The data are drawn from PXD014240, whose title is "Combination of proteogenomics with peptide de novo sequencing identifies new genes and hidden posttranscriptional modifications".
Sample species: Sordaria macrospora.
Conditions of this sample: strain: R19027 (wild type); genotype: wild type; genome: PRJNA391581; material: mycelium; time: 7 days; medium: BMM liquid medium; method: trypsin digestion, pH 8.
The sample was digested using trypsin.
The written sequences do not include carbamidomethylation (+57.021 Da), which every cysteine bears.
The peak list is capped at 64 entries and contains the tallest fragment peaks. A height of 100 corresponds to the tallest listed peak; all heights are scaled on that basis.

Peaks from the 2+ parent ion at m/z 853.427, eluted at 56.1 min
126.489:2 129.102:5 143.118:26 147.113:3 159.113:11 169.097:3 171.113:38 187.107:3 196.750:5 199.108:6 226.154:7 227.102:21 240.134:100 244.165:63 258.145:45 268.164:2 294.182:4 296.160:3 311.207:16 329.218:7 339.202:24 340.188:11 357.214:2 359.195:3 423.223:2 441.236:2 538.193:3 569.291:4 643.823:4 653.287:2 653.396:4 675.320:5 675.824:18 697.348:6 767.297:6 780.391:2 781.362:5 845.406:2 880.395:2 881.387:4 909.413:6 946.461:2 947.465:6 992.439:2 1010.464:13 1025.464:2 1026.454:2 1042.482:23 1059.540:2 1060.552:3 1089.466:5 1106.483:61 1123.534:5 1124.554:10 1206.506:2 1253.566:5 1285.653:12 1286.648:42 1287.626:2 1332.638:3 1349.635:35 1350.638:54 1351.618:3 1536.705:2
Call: AVSVPELTQQM(+15.99)FDPK 99%
Modified residues: oxidation on M11; Elemental formula: C75H120N18O25S; Theoretical neutral mass: 1704.8393 Da; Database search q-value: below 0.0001; Measured neutral mass: 1704.839 Da
Assignments:
y1 147.113
y2 244.165
y3 359.195
y5 653.287
y6 781.362
y7 909.413
y8 1010.464
y9 1123.534
y11 1349.635
y11^2+ 675.320
b2 171.113
b3 258.145
b4 357.214
y1-H2O 129.102
y2-H2O 226.154
y8-CH4SO 946.461
y8-H2O 992.439
y9-CH4SO 1059.540
y11-NH3 1332.638
b3-H2O 240.134
b4-H2O 339.202
a2 143.118
a4 329.218
int. VS-CO 159.113
int. VS-H2O 169.097
int. VS 187.107
int. PE-CO 199.108
int. PE 227.102
int. PEL 340.188
int. PELT 441.236
int. QM(+15.99)FD 538.193
int. PELTQ 569.291
int. PELTQQ 697.348
y11 isotope 1350.638